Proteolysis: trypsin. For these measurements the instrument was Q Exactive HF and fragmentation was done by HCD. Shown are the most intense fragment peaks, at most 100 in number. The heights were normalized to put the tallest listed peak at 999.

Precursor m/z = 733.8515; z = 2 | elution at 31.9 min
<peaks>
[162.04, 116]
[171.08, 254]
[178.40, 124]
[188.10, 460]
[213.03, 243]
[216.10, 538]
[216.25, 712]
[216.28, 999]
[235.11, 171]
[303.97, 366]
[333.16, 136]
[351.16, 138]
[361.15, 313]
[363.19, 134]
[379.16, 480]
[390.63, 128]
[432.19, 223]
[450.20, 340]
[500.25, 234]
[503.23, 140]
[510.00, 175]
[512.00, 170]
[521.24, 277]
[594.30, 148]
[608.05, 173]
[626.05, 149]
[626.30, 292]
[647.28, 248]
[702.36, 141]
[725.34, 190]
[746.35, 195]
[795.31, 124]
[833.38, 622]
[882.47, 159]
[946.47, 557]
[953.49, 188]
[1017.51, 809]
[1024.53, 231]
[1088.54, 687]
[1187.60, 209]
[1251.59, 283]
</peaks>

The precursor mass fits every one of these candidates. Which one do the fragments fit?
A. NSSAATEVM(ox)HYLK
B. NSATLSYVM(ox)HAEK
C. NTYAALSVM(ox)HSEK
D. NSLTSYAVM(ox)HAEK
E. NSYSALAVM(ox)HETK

C: NTYAALSVM(ox)HSEK.

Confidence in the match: 0.99
Ion assignments:
m/z 188.10: a2
m/z 216.10: b2
m/z 235.11: internal-YA
m/z 351.16: a3
m/z 361.15: b3-H2O
m/z 363.19: y3
m/z 379.16: b3
m/z 432.19: b4-H2O
m/z 450.20: b4
m/z 500.25: y4
m/z 503.23: b5-H2O
m/z 521.24: b5
m/z 594.30: y11-CH4SO++
m/z 626.30: y11++
m/z 647.28: y5
m/z 725.34: precursor-NH3++
m/z 746.35: y6
m/z 833.38: y7
m/z 946.47: y8
m/z 1017.51: y9
m/z 1088.54: y10
m/z 1187.60: y11-CH4SO
m/z 1251.59: y11